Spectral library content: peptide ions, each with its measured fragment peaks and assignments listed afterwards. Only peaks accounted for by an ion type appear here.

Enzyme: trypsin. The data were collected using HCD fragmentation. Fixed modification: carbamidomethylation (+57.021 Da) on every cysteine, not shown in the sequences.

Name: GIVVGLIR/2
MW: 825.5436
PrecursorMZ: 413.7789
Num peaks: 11
143.118 57 a2
158.092 3 y1-NH3
171.113 42 b2
175.119 26 y1
270.181 18 b3
271.176 6 y2-NH3
288.203 9 y2
441.280 6 y4-NH3
458.308 71 y4
557.375 100 y5
656.444 81 y6
Confidence in the match: 0.99

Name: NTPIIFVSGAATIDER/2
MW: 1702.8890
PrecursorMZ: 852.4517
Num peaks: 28
175.119 14 y1
183.149 38 int PI-CO
188.103 6 a2
198.086 3 b2-H2O
211.144 54 int PI
216.097 20 b2
295.140 4 b3-H2O
304.161 47 y2
313.151 4 b3
324.228 31 int PII
398.237 4 a4
409.208 4 b4-NH3
426.234 15 b4
471.296 12 int PIIF
539.323 11 b5
570.366 5 int PIIFV
668.382 5 b6-H2O
669.363 3 b6-NH3
704.358 15 y6
775.392 11 y7
832.416 37 y8
919.446 99 y9
1018.520 61 y10
1148.571 5 y11-NH3
1165.584 100 y11
1278.677 56 y12
1391.764 4 y13
1488.791 25 y14
Confidence in the match: 0.99

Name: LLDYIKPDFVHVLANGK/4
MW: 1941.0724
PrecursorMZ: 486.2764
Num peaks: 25
147.112 20 y1
199.180 100 a2
201.122 12 int LD-CO
204.134 17 y2
209.140 11 int VH-CO
213.086 20 int PD
229.119 11 int LD
237.135 14 int VH
251.103 83 int DY-CO
279.098 48 int DY
301.151 18 y3-NH3
318.176 16 y3
360.155 28 int PDF
369.716 13 y7 2+
389.215 21 y4
392.184 24 int LDY
502.299 76 y5
572.642 17 y15 3+
596.281 20 int PDFVH
598.825 71 y11 2+
599.325 77 b16 3+
601.370 66 y6
610.337 19 y16 3+
662.873 23 y12 2+
738.426 56 y7
Confidence in the match: 0.99

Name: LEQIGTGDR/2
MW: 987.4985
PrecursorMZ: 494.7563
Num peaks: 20
158.091 2 y1-NH3
175.119 23 y1
215.138 42 a2
225.123 2 b2-H2O
240.098 8 int EQ-H2O
243.134 24 b2
258.108 5 int EQ
330.141 5 y3-NH3
347.167 15 y3
364.687 23 y7-H2O 2+
371.191 23 b3
448.215 10 y4
487.226 4 y5-H2O
505.235 100 y5
618.319 49 y6
728.369 10 y7-H2O
729.354 21 y7-NH3
746.378 55 y7
857.410 7 y8-H2O
875.420 12 y8
Confidence in the match: 0.99

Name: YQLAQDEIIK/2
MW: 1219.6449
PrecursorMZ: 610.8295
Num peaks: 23
147.113 15 y1
200.103 10 int AQ
245.076 6 int DE
260.198 13 y2
275.102 31 b2-NH3
292.129 100 b2
313.188 4 int QLA
315.130 5 int AQD
358.160 14 int DEI
373.135 9 int QDE
373.281 10 y3
405.213 14 b3
444.171 17 int AQDE
471.245 4 int DEII
486.222 10 int QDEI
502.322 15 y4
520.293 14 y9-H2O 2+
617.352 18 y5
728.387 13 y6-NH3
745.410 22 y6
816.443 60 y7
929.529 88 y8
1040.552 16 y9-NH3
Confidence in the match: 0.99